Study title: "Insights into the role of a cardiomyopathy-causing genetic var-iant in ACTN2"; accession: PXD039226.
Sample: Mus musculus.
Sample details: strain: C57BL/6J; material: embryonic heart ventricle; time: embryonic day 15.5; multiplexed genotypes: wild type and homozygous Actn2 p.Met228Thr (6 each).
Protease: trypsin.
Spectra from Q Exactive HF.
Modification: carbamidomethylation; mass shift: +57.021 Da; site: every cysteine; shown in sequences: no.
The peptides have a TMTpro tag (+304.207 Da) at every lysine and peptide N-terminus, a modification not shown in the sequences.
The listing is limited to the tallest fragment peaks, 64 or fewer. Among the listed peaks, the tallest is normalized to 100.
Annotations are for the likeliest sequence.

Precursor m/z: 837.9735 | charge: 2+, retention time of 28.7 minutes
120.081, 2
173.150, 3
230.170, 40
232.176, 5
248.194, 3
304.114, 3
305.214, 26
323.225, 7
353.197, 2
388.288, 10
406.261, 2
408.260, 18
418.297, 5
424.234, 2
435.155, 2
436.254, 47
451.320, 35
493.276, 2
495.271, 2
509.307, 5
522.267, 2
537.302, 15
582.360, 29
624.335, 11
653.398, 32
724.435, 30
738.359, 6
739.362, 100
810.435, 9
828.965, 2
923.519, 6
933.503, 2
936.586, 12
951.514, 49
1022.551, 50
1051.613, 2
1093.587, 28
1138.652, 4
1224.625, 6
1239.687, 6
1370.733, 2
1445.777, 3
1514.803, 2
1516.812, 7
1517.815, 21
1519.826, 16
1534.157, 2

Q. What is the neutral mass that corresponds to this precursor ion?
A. By the relation M = (m/z − 1.00728) × 2, M is 1673.932 Da.

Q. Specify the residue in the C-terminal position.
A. The residue is lysine (K).

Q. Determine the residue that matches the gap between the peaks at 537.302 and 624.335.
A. Here the gap is 87.033, a match for serine (S) with its residue mass of 87.032.

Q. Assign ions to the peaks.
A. 451.32 y1 | 582.36 y2 | 653.40 y3 | 724.44 y4 | 936.59 y6 | 1051.61 y7 | 1138.65 y8 | 1239.69 y9 | 436.25 b1 | 537.30 b2 | 624.34 b3 | 739.36 b4 | 951.51 b6 | 1022.55 b7 | 1093.59 b8 | 1224.63 b9 | 933.50 b6-H2O | 408.26 a1 | 509.31 a2 | 923.52 a6 | 828.97 precursor-H2O^2 | 304.11 int(TSD) | 305.21 cleaved tag

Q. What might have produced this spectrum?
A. MTSDVLAAMK
Est. probability: 0.99
Alternative assignments: nothing close

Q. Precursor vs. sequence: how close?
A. Since the calculated m/z is 837.9743, the error works out to -1.0 ppm.

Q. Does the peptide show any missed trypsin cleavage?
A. None present.

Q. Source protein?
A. Alpha-fetoprotein (Afp, P02772), residues 66 to 75.

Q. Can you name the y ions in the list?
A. y1, y2, y3, y4, y6, y7, y8 and y9.